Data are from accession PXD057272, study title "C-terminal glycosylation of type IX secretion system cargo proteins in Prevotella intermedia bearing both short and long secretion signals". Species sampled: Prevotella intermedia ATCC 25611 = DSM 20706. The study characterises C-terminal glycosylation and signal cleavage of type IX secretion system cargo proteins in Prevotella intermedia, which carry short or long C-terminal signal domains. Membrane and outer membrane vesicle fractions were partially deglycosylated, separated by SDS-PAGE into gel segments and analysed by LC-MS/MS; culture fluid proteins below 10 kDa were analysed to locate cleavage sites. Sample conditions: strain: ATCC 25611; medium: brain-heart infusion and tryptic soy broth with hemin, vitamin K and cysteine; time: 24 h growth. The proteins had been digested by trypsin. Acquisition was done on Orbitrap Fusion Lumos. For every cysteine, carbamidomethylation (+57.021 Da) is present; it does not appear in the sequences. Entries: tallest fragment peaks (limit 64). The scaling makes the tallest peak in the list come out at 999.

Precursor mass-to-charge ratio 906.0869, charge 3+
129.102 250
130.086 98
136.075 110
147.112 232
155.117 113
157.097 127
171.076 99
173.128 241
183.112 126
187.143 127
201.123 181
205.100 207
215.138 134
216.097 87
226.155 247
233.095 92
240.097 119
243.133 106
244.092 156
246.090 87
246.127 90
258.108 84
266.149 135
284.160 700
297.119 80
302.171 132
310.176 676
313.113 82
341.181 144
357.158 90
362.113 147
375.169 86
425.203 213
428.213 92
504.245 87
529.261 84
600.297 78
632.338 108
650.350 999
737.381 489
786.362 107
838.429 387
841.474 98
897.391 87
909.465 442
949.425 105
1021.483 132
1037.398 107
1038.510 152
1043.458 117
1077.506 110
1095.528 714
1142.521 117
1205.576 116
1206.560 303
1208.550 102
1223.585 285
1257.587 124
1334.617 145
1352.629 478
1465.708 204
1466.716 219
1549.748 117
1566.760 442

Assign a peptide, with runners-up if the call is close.
LSTMNESNCITLEQGEATSPKDYK
Posterior probability: 99%

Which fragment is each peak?
147.112 y1
310.176 y2
425.203 y3
650.350 y5
737.381 y6
838.429 y7
909.465 y8
1038.510 y9
1095.528 y10
1223.585 y11
1352.629 y12
1465.708 y13
1566.760 y14
1142.521 y20++
201.123 b2
302.171 b3
1037.398 b9
129.102 y1-H2O
130.086 y1-NH3
632.338 y5-H2O
1021.483 y9-NH3
1205.576 y11-H2O
1206.560 y11-NH3
1334.617 y12-H2O
183.112 b2-H2O
284.160 b3-H2O
173.128 a2
187.143 int. IT-CO
205.100 int. TM-CO
215.138 int. IT
216.097 int. NE-CO
226.155 int. PK
233.095 int. TM
240.097 int. EQ-H2O
243.133 int. LE
244.092 int. NE
246.090 int. MN
258.108 int. EQ
341.181 int. PKD
357.158 int. CIT-H2O
362.113 int. SNC
375.169 int. CIT
428.213 int. LEQG
504.245 int. PKDY
136.075 immonium Y
1466.716 y13 iso1